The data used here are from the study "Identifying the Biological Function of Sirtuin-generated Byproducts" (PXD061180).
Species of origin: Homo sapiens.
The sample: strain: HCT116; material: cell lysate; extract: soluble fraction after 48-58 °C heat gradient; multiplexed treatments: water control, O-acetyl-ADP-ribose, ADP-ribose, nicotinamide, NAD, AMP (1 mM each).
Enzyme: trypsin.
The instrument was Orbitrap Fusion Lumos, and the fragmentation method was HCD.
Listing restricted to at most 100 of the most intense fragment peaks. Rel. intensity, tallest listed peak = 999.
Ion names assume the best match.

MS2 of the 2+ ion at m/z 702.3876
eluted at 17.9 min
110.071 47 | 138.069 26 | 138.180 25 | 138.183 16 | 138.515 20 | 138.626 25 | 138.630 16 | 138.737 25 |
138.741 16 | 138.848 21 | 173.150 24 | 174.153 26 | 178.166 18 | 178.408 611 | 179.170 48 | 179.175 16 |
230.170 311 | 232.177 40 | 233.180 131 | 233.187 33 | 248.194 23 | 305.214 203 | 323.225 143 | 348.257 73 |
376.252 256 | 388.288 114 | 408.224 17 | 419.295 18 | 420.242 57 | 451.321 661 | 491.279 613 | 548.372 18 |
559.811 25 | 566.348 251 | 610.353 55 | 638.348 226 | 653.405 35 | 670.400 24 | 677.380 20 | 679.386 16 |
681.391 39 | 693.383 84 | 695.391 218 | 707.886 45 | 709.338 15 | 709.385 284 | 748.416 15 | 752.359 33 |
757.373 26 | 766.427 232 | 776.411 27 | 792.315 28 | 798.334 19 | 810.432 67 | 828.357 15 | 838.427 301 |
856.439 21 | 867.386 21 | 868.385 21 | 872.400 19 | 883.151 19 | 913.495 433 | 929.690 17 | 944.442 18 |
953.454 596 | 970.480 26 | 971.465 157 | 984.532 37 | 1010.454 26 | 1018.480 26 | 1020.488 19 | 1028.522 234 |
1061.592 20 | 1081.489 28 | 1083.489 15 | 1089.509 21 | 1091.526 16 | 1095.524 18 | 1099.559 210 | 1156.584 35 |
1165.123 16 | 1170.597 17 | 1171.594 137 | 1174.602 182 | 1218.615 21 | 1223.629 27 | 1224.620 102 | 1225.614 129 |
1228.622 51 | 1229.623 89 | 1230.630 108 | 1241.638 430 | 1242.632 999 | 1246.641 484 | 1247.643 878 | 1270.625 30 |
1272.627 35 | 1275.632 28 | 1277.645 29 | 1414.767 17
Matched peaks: 305.21 is whole tag | 348.26 is a1 | 376.25 is b1 | 451.32 is y1 | 491.28 is b2 | 566.35 is y2 | 610.35 is a3 | 638.35 is b3 | 677.38 is y3-H2O | 681.39 is a4 | 693.38 is precursor-H2O++ | 695.39 is y3 | 709.39 is b4 | 748.42 is y4-H2O | 766.43 is y4 | 810.43 is a5 | 838.43 is b5 | 913.50 is y5 | 953.45 is b6 | 1028.52 is y6
Potential peptides:
1. [+304.2071]-ADFAEDK[+304.2071] (99%)
Explained intensity: 42%; Backbone bonds with an ion: 6 of 6; Protein match: Albumin (ALB, P02769); Taxon: Bos taurus; Peptide ends: one end was not made by the enzyme; Residues the ladder does not order: none